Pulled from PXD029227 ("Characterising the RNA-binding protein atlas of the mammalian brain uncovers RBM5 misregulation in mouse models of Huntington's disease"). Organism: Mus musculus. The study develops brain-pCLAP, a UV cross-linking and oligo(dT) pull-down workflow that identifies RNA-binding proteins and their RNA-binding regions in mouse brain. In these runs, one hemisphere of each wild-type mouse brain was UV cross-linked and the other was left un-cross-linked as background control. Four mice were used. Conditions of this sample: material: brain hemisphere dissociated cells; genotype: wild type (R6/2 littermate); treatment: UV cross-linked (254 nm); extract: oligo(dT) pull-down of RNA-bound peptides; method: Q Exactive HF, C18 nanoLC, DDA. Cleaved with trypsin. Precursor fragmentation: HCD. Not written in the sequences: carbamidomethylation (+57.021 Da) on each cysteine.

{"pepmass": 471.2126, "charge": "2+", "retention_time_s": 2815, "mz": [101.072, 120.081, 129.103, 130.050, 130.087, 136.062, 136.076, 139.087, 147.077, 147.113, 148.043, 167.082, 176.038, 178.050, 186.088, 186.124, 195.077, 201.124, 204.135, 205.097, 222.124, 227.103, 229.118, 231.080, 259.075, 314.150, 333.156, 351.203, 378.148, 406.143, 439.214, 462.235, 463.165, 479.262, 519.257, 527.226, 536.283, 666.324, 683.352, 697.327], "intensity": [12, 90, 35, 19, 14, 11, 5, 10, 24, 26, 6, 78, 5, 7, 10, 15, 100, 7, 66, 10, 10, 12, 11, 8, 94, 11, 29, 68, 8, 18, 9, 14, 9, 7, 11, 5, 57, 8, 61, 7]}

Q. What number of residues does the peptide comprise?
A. 8 amino acid residues.

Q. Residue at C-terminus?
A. K, lysine.

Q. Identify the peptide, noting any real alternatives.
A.
#1 [Gln->pyro-Glu]-QM[Oxidation]FGQFGK, firm, 99%

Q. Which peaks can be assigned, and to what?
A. {"147.113": "y1 +K", "204.135": "y2 +G", "351.203": "y3 +F", "479.262": "y4 +Q", "536.283": "y5 +G", "683.352": "y6 +F", "259.075": "b2 +[Gln->pyro-Glu]-QM[Oxidation]", "406.143": "b3 +F", "463.165": "b4 +G", "129.103": "y1-18", "130.087": "y1-17", "186.124": "y2-18", "462.235": "y4-17", "519.257": "y5-17", "666.324": "y6-17", "195.077": "b2-64", "527.226": "b5-64", "231.080": "a2", "378.148": "a3", "439.214": "precursor-64^2", "186.088": "GQ internal", "205.097": "FG internal", "333.156": "FGQ internal", "101.072": "imm Q", "120.081": "imm F"}